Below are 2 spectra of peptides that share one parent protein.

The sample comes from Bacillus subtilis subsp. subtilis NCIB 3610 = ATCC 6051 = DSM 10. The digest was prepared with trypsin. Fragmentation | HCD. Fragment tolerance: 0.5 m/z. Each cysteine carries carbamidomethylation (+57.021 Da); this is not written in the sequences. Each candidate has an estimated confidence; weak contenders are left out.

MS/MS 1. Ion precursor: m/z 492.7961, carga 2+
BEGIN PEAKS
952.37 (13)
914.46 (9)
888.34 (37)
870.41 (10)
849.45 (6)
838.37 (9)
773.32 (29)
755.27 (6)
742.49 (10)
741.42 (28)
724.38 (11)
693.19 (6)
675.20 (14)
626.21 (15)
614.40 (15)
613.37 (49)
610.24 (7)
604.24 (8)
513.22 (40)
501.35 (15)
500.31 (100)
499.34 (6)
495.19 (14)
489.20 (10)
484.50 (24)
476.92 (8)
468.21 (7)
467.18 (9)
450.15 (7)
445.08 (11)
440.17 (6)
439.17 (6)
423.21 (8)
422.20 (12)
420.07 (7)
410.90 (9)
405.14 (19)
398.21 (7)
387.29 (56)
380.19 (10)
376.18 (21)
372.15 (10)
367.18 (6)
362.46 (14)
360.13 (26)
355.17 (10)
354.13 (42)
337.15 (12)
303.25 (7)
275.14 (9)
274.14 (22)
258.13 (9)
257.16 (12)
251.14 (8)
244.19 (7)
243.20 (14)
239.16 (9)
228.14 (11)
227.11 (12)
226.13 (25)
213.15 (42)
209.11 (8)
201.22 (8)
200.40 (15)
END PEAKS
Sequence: ENQILLVR
Estimated confidence: 0.99
Runners-up: none in contention
Peak assignments:
274.14	y2
387.29	y3
500.31	y4
251.14	y4++
613.37	y5
741.42	y6
372.15	b3
257.16	y2-NH3
226.13	b2-H2O
354.13	b3-H2O
467.18	b4-H2O
501.35	y4 M+1
614.40	y5 M+1
742.49	y6 M+1

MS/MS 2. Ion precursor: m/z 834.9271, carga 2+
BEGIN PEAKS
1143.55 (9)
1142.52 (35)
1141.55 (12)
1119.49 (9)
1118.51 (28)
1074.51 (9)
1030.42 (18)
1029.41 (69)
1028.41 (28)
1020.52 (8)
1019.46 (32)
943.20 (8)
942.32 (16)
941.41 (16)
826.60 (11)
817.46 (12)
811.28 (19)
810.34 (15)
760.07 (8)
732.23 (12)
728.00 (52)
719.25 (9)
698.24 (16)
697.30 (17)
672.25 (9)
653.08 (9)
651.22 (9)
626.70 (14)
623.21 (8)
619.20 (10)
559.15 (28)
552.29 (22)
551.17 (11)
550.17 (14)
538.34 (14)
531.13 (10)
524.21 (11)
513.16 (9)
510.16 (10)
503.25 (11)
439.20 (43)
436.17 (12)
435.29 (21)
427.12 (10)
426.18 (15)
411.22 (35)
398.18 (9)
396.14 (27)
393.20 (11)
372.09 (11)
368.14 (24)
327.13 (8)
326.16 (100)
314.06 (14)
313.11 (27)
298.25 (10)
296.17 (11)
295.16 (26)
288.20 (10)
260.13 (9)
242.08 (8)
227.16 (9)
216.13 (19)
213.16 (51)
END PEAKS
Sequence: NTPSQLSMLFDFLR
Estimated confidence: 0.99
Runners-up: none in contention
Peak assignments:
288.20	y2
435.29	y3
550.17	y4
697.30	y5
810.34	y6
941.41	y7
1028.41	y8
1141.55	y9
216.13	b2
313.11	b3
295.16	b3-H2O
510.16	b5-H2O
623.21	b6-H2O
372.09	a4

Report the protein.
Putative ADP-ribose pyrophosphatase YjhB (yjhB, C0SPC3).

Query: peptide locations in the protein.
ENQILLVR (81-88), NTPSQLSMLFDFLR (186-199).

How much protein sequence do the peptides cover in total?
The protein has 208 residues and they cover 22 of them (11%).